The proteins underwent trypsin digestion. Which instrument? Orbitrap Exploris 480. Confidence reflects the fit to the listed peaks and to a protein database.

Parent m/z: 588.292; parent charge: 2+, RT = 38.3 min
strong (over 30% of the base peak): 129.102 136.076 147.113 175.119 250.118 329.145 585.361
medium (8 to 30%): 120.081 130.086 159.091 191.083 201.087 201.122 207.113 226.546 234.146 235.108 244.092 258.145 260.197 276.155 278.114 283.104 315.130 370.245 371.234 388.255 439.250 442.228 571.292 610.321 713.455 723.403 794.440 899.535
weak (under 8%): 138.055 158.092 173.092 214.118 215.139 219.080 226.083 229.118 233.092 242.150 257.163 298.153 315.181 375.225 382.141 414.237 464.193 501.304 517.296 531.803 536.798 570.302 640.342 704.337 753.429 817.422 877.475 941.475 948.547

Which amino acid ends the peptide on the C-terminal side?
K (lysine).

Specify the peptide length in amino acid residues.
10 residues long.

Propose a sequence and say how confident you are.
YAM(+15.99)ALYNVSK 99%

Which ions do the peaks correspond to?
136.076: immonium Y | 129.102: y1-H2O | 147.113: y1 | 207.113: a2 | 130.086: y1-NH3 | 794.440: y7 | 235.108: b2 | 610.321: y5 | 723.403: y6 | 234.146: y2 | 382.141: b3 | 941.475: y8 | 877.475: y8-CH4SO

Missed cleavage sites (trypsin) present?
No missed sites.

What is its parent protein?
ATP synthase subunit delta (atpH, H9UB88), residues 10 to 19.